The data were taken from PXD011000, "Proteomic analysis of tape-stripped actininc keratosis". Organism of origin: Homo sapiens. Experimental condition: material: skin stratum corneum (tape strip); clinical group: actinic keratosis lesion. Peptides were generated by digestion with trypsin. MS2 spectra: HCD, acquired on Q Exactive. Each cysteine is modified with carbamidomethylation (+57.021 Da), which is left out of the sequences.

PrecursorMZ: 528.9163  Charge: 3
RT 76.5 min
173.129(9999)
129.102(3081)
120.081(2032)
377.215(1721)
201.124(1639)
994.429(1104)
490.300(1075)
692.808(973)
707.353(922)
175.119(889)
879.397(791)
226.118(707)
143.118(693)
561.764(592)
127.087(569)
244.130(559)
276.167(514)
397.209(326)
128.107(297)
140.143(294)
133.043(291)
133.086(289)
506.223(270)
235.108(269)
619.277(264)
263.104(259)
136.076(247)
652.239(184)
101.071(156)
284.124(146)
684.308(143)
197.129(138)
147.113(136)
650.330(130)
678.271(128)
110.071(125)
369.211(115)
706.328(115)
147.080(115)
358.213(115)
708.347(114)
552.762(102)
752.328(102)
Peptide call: SLFDKDGDGCITTR
Posterior probability: 99%
Modified residues: only the fixed ones | Monoisotopic mass: 1583.7250 Da | Intensity explained: 75% | Bonds covered: 11 of 13 | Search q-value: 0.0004 | Termini: one end was not made by the enzyme
Ion assignments:
immonium F: 120.08
immonium C(cam): 133.04
a2: 173.13
y1: 175.12
b2: 201.12
internal FD-CO: 235.11
internal DK: 244.13
internal FD: 263.10
y2: 276.17
y3: 377.22
y4: 490.30
internal FDKD: 506.22
y10-H2O++: 552.76
y10++: 561.76
y11++: 619.28
y5: 650.33
y12-NH3++: 684.31
y12++: 692.81
y6: 707.35
y8: 879.40
y9: 994.43